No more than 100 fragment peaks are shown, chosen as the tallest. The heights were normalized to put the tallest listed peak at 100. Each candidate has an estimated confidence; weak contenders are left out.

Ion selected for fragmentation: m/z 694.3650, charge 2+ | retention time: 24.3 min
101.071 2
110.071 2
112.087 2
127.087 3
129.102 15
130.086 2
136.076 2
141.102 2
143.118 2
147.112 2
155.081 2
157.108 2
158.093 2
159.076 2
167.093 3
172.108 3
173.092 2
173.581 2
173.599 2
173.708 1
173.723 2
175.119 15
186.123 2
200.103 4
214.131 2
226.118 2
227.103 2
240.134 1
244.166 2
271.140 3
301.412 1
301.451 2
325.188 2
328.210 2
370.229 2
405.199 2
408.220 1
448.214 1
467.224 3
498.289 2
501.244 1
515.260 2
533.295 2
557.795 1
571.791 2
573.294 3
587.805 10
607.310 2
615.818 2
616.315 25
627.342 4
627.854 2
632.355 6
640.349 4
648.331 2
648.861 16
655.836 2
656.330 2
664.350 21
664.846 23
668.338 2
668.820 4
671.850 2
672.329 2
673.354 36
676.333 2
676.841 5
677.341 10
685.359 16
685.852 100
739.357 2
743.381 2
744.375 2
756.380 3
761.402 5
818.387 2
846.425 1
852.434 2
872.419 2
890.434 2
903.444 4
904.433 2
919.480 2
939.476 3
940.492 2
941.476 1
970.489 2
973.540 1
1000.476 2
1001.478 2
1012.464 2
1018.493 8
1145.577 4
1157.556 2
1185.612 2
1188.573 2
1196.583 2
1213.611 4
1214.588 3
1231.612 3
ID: [+57.0215]-RRQEELC[+57.0215]LAR [0.70]
Neutral mass: 1386.715 Da
Labelled peaks:
* 175.119 = y1
* 632.355 = y5
* 761.402 = y6
* 890.434 = y7
* 1018.493 = y8
* 587.805 = y9^2
* 214.131 = b1
* 370.229 = b2
* 498.289 = b3
* 627.342 = b4
* 756.380 = b5
* 571.791 = b8^2
* 1213.611 = b9
* 607.310 = b9^2
* 157.108 = y1-H2O
* 158.093 = y1-NH3
* 743.381 = y6-H2O
* 744.375 = y6-NH3
* 872.419 = y7-H2O
* 1000.476 = y8-H2O
* 1001.478 = y8-NH3
* 501.244 = y8-NH3^2
* 1157.556 = y9-NH3
* 739.357 = b5-NH3
* 852.434 = b6-NH3
* 1012.464 = b7-NH3
* 1196.583 = b9-NH3
* 1185.612 = a9
* 685.359 = prec-H2O^2
* 685.852 = prec-NH3^2
* 101.071 = imm Q
* 112.087 = imm R-NH3

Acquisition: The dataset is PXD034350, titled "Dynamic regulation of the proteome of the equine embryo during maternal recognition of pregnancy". This sample is of Equus caballus origin. The study examines how the proteome and transcriptome of the equine embryo change during maternal recognition of pregnancy. Embryos were collected by uterine flushing from mares on days 10 to 13 after ovulation, and proteins were compared mainly between small (≤5 mm) and large (≥7 mm) embryos. Experimental condition: material: embryo (conceptus). The digest was prepared with trypsin. Acquisition details: instrument Q Exactive HF, fragmentation HCD.